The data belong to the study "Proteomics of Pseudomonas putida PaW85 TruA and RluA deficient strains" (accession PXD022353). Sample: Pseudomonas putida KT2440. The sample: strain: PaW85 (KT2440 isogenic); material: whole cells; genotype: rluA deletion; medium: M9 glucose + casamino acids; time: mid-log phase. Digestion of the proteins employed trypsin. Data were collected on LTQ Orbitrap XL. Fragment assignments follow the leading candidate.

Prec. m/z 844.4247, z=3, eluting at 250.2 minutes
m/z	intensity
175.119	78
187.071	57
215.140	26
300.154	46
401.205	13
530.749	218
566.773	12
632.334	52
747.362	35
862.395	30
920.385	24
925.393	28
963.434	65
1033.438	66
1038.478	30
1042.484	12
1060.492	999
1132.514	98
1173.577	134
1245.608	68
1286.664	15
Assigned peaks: 175.119 [y1 +R]; 632.334 [y6]; 747.362 [y7 +D]; 862.395 [y8 +D]; 963.434 [y9 +T]; 1060.492 [y10 +P]; 530.749 [y10 2+]; 1173.577 [y11 +L]; 1286.664 [y12 +L]; 187.071 [b2 +GE]; 300.154 [b3 +L]; 401.205 [b4 +T]; 920.385 [b9]; 1033.438 [b10 +I]; 1132.514 [b11 +V]; 1245.608 [b12 +L]; 1042.484 [y10-H2O]; 215.140 [internal LT]
Best candidate: GELTSDDMAIVLLLPTDDAALSDR
Confidence in the match: almost certain
Modifications: none
Molecular formula: C107H179N27O41S
Precursor mass error: +2.0 ppm
Intensity explained: 97%
From protein: UPF0149 protein PP_5201 (PP_5201, Q88CI0)
Measured neutral mass: 2530.252 Da